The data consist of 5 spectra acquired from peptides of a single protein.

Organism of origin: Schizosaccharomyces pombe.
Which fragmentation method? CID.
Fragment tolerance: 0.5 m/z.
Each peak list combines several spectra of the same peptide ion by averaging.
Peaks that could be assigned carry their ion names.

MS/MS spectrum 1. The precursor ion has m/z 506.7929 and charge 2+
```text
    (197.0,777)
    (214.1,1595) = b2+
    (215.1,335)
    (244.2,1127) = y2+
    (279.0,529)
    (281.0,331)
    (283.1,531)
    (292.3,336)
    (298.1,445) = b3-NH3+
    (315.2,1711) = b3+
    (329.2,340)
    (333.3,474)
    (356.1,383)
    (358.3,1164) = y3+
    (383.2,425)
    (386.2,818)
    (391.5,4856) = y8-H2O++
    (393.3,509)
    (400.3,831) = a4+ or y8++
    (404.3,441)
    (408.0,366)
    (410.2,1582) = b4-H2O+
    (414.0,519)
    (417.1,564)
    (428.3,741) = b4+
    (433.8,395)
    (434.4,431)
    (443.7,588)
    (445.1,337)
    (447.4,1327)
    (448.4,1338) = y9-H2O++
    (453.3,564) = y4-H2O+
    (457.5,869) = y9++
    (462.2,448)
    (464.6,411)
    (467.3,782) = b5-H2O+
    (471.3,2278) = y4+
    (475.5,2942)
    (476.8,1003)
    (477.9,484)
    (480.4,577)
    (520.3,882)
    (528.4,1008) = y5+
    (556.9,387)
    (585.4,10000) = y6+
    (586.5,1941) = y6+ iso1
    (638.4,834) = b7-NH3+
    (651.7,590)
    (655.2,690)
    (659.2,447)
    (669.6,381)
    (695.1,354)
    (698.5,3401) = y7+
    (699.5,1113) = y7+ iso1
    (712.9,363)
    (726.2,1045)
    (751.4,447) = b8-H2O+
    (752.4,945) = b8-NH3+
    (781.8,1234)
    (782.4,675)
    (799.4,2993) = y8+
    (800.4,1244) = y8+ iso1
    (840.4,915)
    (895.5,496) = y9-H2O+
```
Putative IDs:
- VNTIGGLNPK, near certain, 99%

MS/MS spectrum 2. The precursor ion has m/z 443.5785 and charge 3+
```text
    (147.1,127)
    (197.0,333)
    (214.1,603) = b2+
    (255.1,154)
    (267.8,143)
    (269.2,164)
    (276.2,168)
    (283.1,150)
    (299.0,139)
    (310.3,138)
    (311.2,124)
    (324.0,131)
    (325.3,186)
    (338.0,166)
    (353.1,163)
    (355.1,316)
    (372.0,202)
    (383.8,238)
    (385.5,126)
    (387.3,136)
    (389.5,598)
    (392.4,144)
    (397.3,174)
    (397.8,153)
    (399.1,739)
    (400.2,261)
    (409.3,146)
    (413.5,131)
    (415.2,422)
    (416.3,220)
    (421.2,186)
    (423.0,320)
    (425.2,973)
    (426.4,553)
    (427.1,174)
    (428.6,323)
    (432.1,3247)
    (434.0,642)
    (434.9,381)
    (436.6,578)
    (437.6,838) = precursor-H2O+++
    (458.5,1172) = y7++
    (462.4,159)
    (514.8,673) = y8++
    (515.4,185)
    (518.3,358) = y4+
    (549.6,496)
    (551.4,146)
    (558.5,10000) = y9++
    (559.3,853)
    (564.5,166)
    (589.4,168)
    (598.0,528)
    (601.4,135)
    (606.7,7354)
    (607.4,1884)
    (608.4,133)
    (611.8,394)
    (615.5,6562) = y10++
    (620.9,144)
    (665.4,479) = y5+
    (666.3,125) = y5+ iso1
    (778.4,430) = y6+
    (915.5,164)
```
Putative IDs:
- VNSLHLFEIEK, near certain, 99%

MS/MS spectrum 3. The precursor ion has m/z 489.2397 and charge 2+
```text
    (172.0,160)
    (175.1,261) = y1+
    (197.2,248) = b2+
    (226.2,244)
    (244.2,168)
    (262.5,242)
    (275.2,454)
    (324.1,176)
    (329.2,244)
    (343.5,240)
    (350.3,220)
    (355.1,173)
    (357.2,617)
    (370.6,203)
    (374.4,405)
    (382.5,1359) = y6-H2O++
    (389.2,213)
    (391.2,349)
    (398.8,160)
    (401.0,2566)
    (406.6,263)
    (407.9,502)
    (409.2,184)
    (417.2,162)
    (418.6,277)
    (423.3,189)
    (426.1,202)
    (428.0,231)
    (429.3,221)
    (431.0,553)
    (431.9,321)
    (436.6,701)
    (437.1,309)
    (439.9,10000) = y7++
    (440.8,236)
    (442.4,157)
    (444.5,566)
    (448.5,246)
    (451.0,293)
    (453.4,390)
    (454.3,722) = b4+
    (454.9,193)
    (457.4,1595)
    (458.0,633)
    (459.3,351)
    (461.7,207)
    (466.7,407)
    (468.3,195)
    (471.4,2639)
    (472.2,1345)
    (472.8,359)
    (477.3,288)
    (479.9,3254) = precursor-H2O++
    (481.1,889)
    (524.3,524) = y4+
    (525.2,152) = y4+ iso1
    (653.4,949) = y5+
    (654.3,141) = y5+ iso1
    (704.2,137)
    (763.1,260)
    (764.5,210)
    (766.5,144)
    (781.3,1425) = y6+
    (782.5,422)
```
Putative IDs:
- VPQETM(ox)TR, near certain, 99%

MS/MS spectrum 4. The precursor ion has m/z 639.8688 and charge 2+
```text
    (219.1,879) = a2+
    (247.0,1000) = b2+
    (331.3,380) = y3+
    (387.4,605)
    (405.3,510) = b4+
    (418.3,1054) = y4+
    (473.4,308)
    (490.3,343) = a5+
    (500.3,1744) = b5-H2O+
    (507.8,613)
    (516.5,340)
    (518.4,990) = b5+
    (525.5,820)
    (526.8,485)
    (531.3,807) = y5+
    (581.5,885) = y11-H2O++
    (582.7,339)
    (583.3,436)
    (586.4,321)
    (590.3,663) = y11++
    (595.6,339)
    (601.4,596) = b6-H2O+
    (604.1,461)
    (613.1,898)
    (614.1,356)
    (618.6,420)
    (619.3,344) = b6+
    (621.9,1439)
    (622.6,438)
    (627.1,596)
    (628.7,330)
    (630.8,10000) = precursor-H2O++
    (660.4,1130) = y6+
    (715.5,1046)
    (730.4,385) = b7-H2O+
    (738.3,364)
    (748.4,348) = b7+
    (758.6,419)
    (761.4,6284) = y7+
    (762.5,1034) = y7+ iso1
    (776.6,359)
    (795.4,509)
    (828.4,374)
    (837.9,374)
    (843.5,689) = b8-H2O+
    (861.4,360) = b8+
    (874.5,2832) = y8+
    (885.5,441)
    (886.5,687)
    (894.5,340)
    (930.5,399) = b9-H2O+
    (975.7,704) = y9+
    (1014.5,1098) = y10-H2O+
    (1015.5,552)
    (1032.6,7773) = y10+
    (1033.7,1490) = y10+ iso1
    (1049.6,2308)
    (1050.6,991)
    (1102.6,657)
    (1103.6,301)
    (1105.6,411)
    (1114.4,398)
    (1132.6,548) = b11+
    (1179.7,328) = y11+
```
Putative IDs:
- VFGTITEISALK, near certain, 99%

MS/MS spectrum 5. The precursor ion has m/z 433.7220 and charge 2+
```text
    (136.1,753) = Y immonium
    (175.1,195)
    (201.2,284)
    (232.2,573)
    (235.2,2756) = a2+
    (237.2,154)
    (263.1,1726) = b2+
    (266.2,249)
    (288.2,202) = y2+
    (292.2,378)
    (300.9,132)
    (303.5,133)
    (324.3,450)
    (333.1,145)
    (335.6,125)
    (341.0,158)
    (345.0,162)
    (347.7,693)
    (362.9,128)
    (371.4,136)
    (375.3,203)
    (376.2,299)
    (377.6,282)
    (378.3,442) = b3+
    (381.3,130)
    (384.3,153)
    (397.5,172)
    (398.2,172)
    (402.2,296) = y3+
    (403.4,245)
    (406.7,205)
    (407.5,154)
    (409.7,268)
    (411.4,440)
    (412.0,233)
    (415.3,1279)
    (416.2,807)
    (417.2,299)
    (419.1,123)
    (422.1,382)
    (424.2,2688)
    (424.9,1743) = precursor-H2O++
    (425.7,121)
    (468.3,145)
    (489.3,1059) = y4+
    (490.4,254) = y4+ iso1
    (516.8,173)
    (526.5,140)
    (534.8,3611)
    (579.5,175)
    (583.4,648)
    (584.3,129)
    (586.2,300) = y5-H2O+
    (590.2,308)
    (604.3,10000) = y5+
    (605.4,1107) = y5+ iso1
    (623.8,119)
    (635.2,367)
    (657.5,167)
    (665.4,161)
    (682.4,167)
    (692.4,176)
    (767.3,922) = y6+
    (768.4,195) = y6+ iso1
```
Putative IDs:
- VYDSNLR, near certain, 99%

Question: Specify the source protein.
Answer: Protein cft1 (cft1, O74733).

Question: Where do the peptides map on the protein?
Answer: VNSLHLFEIEK (35-45), VFGTITEISALK (100-111), VYDSNLR (643-649), VPQETMTR (900-907), VNTIGGLNPK (1369-1378).

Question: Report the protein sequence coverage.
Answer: 48 out of 1441 residues (3%).